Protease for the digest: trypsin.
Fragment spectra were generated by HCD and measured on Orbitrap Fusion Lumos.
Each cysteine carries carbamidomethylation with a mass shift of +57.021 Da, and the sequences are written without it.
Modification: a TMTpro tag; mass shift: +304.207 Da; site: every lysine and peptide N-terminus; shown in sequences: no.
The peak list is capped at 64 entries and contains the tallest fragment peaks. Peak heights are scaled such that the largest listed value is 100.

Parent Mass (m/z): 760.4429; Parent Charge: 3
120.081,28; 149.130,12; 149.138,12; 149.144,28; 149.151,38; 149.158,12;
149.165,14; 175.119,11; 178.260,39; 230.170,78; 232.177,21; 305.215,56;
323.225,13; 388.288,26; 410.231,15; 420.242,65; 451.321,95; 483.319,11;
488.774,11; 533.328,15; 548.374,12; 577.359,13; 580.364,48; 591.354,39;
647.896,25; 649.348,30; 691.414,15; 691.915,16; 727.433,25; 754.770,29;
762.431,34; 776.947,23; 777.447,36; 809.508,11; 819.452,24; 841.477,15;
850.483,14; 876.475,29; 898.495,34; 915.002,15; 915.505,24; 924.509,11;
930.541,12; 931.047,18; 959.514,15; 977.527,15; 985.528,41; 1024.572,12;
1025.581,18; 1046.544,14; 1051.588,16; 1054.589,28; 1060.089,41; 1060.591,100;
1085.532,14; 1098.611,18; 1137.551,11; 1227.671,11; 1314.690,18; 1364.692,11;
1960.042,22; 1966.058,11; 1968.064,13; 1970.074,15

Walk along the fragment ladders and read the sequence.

Precursor m/z 760.4429 at 3+ works out to 2278.307 Da neutral mass.

Here is the y series, read from the C-terminus and starting from water plus a proton (19.018):
y1 451.321: +432.303 = K(+304.21)
y2 580.364: +129.043 = E
y3 727.433: +147.069 = F
y4 841.477: +114.044 = N
y5 898.495: +57.018 = G
y6 985.528: +87.033 = S
y7 1098.611: +113.083 = L/I
y9 1314.690: +216.079 = possibly D + T, or E + S (order not shown)
From the end of the y ladder to the whole peptide (MH+): 964.62 = a stretch that the mass alone does not identify

The b ions, taken from the N-terminus, build up from a proton (1.007):
b1 420.242: +419.235 = D with the terminal +304.21
b2 533.328: +113.086 = L/I

b 533.328 plus y 1314.690 differs from the neutral mass plus two protons by 432.30 = K(+304.21)

The steps fix DLK[gap 216.079]LSGNFEK, where a mass stands for residues that they leave open. L is written for L/I.

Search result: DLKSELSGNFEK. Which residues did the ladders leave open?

The gap of 216.079 is SE, calculated 216.075.
Calculated mass 2278.299 Da; observed 2278.307 Da.

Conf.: very strong
What each peak is:
  120.081 immonium F
  305.215 tag ion
  420.242 b1
  451.321 y1
  483.319 b3++
  533.328 b2
  580.364 y2
  591.354 b5++
  647.896 b6++
  691.414 b7++
  691.915 b7++ iso1
  727.433 y3
  754.770 parent-NH3+++
  776.947 b9++
  777.447 b9++ iso1
  841.477 y4
  850.483 b10++
  898.495 y5
  915.002 b11++
  915.505 b11++ iso1
  930.541 y11++
  931.047 y11++ iso1
  985.528 y6
  1098.611 y7
  1314.690 y9